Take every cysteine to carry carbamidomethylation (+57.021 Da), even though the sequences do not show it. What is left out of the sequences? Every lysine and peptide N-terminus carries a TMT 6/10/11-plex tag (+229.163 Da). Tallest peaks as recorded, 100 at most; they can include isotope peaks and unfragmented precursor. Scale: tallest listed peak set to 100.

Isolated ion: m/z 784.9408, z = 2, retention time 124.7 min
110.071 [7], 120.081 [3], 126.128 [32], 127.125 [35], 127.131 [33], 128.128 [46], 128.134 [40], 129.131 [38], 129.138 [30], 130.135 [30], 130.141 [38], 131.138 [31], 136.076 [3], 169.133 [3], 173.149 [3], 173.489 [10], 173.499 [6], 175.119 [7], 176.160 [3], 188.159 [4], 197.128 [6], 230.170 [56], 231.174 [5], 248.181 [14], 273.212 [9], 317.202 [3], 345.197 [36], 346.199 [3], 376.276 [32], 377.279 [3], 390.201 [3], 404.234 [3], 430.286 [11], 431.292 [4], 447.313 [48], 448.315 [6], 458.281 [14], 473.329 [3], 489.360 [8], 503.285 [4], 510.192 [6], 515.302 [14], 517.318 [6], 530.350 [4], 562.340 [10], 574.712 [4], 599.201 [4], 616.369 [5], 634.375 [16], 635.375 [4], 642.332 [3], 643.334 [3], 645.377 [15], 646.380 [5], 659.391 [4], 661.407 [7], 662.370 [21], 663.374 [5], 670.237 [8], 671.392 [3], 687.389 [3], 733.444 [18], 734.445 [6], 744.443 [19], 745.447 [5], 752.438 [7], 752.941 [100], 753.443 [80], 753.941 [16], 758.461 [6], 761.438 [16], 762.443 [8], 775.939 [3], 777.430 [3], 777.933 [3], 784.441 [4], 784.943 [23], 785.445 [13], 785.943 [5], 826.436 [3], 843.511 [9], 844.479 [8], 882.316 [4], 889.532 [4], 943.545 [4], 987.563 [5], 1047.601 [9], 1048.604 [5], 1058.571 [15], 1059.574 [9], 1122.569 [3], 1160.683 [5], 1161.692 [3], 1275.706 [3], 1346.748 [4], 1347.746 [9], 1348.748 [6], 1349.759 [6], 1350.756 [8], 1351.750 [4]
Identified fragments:
376.276 y1 +K
447.313 y2 +A
562.340 y3 +D
661.407 y4 +V
345.197 b1 +D
458.281 b2 +I
515.302 b3 +G
662.370 b4 +F
761.438 b5 +V
1122.569 b8 +M(ox)VD
744.443 y5-CH4SO
843.511 y6-CH4SO
1047.601 y8-CH4SO
1160.683 y9-CH4SO
844.479 b6-CH4SO
943.545 b7-CH4SO
1058.571 b8-CH4SO
317.202 a1
430.286 a2
634.375 a4
733.444 a5
752.941 parent-CH4SO^2
775.939 parent-H2O^2
784.943 parent^2
120.081 imm. F
230.170 tag ion
126.128 reporter
127.125 reporter
127.131 reporter
128.128 reporter
128.134 reporter
129.131 reporter
129.138 reporter
130.135 reporter
130.141 reporter
131.138 reporter
231.174 tag ion isotope
346.199 b1 isotope
377.279 y1 isotope
431.292 a2 isotope
448.315 y2 isotope
635.375 a4 isotope
663.374 b4 isotope
734.445 a5 isotope
745.447 y5-CH4SO isotope
753.443 parent-CH4SO^2 isotope
753.941 parent-CH4SO^2 2nd isotope
762.443 b5 isotope
785.445 parent^2 isotope
785.943 parent^2 2nd isotope
1048.604 y8-CH4SO isotope
1059.574 b8-CH4SO isotope
1161.692 y9-CH4SO isotope
Suggested sequence: DIGFVM(ox)VDAK (confidence 99%)
Modifications: oxidation on M6 | Calculated monoisotopic mass: 1567.8686 Da | Precursor error: -1.0 ppm | Cleavages seen: 9 of 9 | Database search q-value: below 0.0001 | Measured neutral mass: 1567.867 Da | Residues whose order the peaks leave open: none
Likely also present: SSIQITGALEDQM(ox)NQLK, 3+, precursor 784.09. Ions: b2 404.234, y2 489.360, b3 517.318, b4 645.377, b5 758.461, b8 987.563

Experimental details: Organism of origin: Sus scrofa domesticus. The digest was prepared with trypsin. Note that the data were acquired on Orbitrap Fusion with HCD fragmentation.